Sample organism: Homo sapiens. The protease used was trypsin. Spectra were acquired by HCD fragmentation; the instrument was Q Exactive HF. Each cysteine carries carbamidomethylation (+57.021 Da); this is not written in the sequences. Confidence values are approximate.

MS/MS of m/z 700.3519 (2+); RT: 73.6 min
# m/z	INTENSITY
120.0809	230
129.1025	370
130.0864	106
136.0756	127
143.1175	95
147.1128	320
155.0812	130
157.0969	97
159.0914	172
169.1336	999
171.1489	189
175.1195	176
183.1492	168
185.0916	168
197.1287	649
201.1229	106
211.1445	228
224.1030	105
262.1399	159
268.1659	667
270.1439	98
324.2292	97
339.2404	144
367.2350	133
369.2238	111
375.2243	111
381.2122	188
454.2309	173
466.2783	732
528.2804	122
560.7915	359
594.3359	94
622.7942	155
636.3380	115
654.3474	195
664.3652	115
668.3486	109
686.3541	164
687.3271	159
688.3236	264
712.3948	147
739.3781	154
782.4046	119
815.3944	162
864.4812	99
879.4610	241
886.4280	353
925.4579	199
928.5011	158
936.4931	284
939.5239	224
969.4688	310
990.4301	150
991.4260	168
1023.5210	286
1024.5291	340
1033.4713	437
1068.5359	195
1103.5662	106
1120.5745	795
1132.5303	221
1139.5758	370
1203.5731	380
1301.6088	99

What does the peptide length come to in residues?
Its length is 13 residues.

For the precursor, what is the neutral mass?
First m/z − 1.00728, then × 2: 1398.689 Da.

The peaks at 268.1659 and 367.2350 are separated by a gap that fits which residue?
The gap equals 99.0691 and corresponds to valine (V), which has a residue mass of 99.0684.

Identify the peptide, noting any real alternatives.
PVAVM(+15.99)AESAFSFK
Conf.: confident, 99%

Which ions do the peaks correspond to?
147.1128 y1+ | 381.2122 y3+ | 528.2804 y4+ | 686.3541 y6+ | 815.3944 y7+ | 886.4280 y8+ | 1033.4713 y9+ | 1132.5303 y10+ | 1203.5731 y11+ | 197.1287 b2+ | 268.1659 b3+ | 367.2350 b4+ | 129.1025 y1-H2O+ | 130.0864 y1-NH3+ | 668.3486 y6-H2O+ | 969.4688 y9-CH4SO+ | 1068.5359 y10-CH4SO+ | 1139.5758 y11-CH4SO+ | 169.1336 a2+ | 339.2404 a4+ | 120.0809 imm(F)

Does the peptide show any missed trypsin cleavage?
Count: 0.